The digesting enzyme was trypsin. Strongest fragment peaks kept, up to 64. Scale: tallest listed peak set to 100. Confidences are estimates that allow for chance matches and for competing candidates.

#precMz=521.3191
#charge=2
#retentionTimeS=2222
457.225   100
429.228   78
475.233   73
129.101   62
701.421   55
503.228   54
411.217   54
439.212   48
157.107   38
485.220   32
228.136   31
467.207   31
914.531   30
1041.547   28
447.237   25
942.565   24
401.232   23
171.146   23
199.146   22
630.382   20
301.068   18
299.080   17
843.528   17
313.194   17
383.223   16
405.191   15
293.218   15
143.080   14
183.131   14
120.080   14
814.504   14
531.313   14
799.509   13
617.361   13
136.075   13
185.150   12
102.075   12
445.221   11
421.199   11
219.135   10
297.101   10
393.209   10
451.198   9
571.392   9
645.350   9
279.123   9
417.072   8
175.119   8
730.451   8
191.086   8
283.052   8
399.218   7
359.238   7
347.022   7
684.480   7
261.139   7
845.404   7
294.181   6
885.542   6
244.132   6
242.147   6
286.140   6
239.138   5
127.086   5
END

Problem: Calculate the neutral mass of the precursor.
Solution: Using (m/z − 1.00728) × 2, the mass is 1040.624 Da.

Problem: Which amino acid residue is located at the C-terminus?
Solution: Lysine, K.

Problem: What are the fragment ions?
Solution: y5 (531.313), y6 +V (630.382), y7 +A (701.421), y8 +I (814.504), y9 +A (885.542), y10 +G (942.565), b3 +VGA (228.136), a2 (129.101)

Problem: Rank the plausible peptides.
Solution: VGAIAVGDLVK
Posterior probability: 0.99

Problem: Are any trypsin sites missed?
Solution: No, none.